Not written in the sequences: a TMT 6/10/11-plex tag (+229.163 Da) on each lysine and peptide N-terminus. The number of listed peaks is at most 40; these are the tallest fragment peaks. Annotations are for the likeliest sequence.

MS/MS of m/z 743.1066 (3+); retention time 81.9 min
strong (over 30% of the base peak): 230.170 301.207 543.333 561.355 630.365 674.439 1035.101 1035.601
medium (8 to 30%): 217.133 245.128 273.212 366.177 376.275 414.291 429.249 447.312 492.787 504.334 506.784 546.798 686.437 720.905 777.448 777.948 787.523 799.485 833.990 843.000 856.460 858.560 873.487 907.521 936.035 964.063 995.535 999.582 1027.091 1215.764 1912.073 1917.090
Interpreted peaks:
376.275 y1
447.312 y2
504.334 y3
561.355 y4
674.439 y5
787.523 y6
858.560 y7
1215.764 y10
686.437 y11++
799.485 y13++
843.000 y14++
907.521 y15++
964.063 y16++
301.207 b1
414.291 b2
543.333 b3
630.365 b4
856.460 b6
506.784 b7++
720.905 b11++
777.448 b12++
833.990 b13++
995.535 b7-NH3
546.798 b8-NH3++
273.212 a1
217.133 int. PF-CO
245.128 int. PF
429.249 int. PFLA
230.170 cleaved tag
777.948 b12++ 13C
Proposed peptide: ALESPERPFLAILGGAK
Confidence in the match: near certain, 99%
Modifications: only the fixed ones | Chemical formula: C97[13C]8H173N23[15N]2O27 | Theoretical neutral mass: 2226.3142 Da | Precursor mass error: -7.3 ppm | Share of listed intensity explained: 77% | Observed mass: 2226.298 Da | Order taken from the database: P5-E6, P8-L10

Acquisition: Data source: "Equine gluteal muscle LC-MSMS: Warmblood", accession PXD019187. The sample under study is from Equus caballus. Experimental condition: strain: Warmblood; material: gluteus medius muscle; mixed groups: myofibrillar myopathy and control horses in one TMT10 set; extract: RIPA buffer protein extract, tryptic peptides. The digest was prepared with trypsin. The mass spectrometer was Q Exactive HF.